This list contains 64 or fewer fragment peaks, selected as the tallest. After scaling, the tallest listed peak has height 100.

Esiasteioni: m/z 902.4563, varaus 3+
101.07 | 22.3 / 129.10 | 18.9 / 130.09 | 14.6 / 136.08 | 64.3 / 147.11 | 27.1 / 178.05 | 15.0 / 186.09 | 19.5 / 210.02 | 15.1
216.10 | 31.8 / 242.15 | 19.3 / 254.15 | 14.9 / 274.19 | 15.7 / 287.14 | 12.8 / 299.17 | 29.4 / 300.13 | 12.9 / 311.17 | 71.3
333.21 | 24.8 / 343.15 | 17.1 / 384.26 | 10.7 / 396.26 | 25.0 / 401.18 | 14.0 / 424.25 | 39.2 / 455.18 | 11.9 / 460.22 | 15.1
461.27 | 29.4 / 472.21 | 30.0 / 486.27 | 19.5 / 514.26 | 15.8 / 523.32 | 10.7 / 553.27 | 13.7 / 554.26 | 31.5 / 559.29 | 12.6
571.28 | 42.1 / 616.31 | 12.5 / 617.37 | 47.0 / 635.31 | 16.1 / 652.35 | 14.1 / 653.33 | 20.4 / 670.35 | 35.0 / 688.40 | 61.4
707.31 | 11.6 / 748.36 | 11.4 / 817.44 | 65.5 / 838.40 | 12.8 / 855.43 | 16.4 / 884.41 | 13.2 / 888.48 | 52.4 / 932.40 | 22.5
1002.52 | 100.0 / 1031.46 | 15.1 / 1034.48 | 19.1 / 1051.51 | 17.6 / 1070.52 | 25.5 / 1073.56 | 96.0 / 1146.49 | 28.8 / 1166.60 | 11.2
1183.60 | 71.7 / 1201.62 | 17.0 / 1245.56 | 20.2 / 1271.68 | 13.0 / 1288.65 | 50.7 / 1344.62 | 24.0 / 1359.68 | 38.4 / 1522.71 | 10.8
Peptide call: ATNGQVVGQSQLYASQANAEAGVQSVK
How sure: confident, 99%
Runners-up: -
Mods: none
Formula: C113H185N35O42
Calculated monoisotopic mass: 2704.3416 Da
Explained intensity: 67%
Bonds covered: 19 of 26
Order taken from the database: A1-N3, G4-Q5, G8-Q9, S10-Q11, G22-V23, S25-V26
Peak assignments:
ion	m/z
immonium Q	101.07
y1-H2O	129.10
y1-NH3	130.09
immonium Y	136.08
y1	147.11
int(GQ)	186.09
int(TN)	216.10
int(QL)	242.15
b3	287.14
int(NGQ)	300.13
y3	333.21
int(TNGQ)	401.18
b5-NH3	455.18
y4	461.27
b5	472.21
b6-H2O	553.27
b6-NH3	554.26
b6	571.28
y6	617.37
b7-H2O	652.35
b7-NH3	653.33
b7	670.35
y7	688.40
y8	817.44
b9-NH3	838.40
b9	855.43
y9	888.48
y10	1002.52
b11	1070.52
y11	1073.56
b12	1183.60
y12	1201.62
y13	1288.65
y14	1359.68

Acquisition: The peptides come from proteins digested with trypsin. These are deconvoluted peaks, so an ion of higher charge, the precursor included, can appear at its 1+ m/z.